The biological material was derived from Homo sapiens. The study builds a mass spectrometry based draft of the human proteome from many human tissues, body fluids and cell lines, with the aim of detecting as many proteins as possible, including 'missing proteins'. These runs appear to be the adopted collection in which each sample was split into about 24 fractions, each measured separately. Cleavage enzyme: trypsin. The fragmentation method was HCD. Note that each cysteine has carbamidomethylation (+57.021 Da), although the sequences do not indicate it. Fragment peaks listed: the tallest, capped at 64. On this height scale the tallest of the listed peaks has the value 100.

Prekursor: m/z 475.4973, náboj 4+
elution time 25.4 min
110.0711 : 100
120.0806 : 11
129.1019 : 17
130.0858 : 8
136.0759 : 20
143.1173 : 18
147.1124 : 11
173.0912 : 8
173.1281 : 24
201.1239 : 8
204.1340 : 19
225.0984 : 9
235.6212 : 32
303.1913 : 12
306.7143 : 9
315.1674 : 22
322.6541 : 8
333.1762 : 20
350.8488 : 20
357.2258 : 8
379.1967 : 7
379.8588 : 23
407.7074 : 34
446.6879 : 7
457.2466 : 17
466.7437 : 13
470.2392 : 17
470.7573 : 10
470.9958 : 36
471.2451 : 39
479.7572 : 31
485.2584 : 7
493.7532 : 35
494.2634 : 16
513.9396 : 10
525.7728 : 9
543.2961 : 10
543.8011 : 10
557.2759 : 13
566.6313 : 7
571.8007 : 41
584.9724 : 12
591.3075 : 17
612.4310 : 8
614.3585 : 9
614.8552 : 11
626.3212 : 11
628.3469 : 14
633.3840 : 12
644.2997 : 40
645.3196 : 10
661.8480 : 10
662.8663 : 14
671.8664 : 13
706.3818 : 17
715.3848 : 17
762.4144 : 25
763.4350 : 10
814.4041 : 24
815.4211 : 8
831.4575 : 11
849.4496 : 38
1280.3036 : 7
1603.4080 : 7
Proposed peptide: SLRIYESHVGISSHEGK - almost certain, 99%
Mods: none; Calculated monoisotopic mass: 1897.9646 Da; Intensity explained: 74%; Cleavages seen: 14 of 16; Protein match: 1,4-alpha-glucan-branching enzyme (GBE1, Q04446); Location: 196-212; Species: Homo sapiens; Precursor neutral mass: 1897.960 Da; Order not fixed by the main ion series: S1-L2, I4-Y5
Explained peaks:
110.0711 : 100 <H immonium>
120.0806 : 11 <?>
129.1019 : 17 <y1-H2O+>
130.0858 : 8 <y1-NH3+>
136.0759 : 20 <Y immonium>
143.1173 : 18 <?>
147.1124 : 11 <y1+>
173.0912 : 8 <?>
173.1281 : 24 <a2+>
201.1239 : 8 <b2+>
204.1340 : 19 <y2+>
225.0984 : 9 <int(SH)>
235.6212 : 32 <y4++>
303.1913 : 12 <?>
306.7143 : 9 <?>
315.1674 : 22 <y3-H2O+>
322.6541 : 8 <y6++>
333.1762 : 20 <y3+>
350.8488 : 20 <y10+++>
357.2258 : 8 <b3+>
379.1967 : 7 <y7++>
379.8588 : 23 <y11+++>
407.7074 : 34 <y8++>
446.6879 : 7 <?>
457.2466 : 17 <y9++>
466.7437 : 13 <?>
470.2392 : 17 <y4+>
470.7573 : 10 <?>
470.9958 : 36 <parent-H2O++++>
471.2451 : 39 <parent-NH3++++>
479.7572 : 31 <?>
485.2584 : 7 <?>
493.7532 : 35 <b8++>
494.2634 : 16 <?>
513.9396 : 10 <?>
525.7728 : 9 <y10++>
543.2961 : 10 <b9++>
543.8011 : 10 <b9++ isotope>
557.2759 : 13 <y5+>
566.6313 : 7 <?>
571.8007 : 41 <b10++>
584.9724 : 12 <?>
591.3075 : 17 <?>
612.4310 : 8 <?>
614.3585 : 9 <?>
614.8552 : 11 <?>
626.3212 : 11 <?>
628.3469 : 14 <b11++>
633.3840 : 12 <b5+>
644.2997 : 40 <y6+>
645.3196 : 10 <?>
661.8480 : 10 <?>
662.8663 : 14 <b12-H2O++>
671.8664 : 13 <b12++>
706.3818 : 17 <b13-H2O++>
715.3848 : 17 <b13++>
762.4144 : 25 <b6+>
763.4350 : 10 <?>
814.4041 : 24 <y8+>
815.4211 : 8 <?>
831.4575 : 11 <?>
849.4496 : 38 <b7+>
1280.3036 : 7 <?>
1603.4080 : 7 <?>